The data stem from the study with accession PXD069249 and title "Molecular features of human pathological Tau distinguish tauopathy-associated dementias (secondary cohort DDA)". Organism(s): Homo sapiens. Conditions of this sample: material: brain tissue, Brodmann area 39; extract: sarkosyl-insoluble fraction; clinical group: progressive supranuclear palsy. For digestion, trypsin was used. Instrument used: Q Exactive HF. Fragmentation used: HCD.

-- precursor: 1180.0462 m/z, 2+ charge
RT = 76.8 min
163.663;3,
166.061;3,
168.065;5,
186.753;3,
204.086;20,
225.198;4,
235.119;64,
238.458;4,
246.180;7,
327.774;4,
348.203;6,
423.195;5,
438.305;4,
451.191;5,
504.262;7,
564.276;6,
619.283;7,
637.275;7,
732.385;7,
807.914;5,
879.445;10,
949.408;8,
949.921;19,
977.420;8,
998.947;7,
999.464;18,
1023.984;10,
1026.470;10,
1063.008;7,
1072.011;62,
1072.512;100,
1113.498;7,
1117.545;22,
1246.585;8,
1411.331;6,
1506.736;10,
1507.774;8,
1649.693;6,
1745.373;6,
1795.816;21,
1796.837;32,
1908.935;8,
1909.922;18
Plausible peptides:
#1 TDPHLC(+71.04)DFLETHFLDEEVK 99%
Mods: propionamide on C6 | Molecular formula: C105H155N25O35S | Monoisotopic mass: 2358.0838 Da | Precursor error: -2.5 ppm | Protein: Ferritin light chain (FTL, P02792) | Protein positions: 122-140 | Measured neutral mass: 2358.078 Da
Peak assignments:
246.180 y2+
504.262 y4+
619.283 y5+
732.385 y6+
879.445 y7+
1117.545 y9+
1246.585 y10+
1506.736 y12+
1795.816 y14+
1072.011 y17++
451.191 b4+
564.276 b5+
1113.498 b9+
999.464 y8-NH3+
1063.008 y17-H2O++
423.195 a4+
348.203 PHL internal
637.275 PHLC(+71.04)D internal
1072.512 y17++ M+1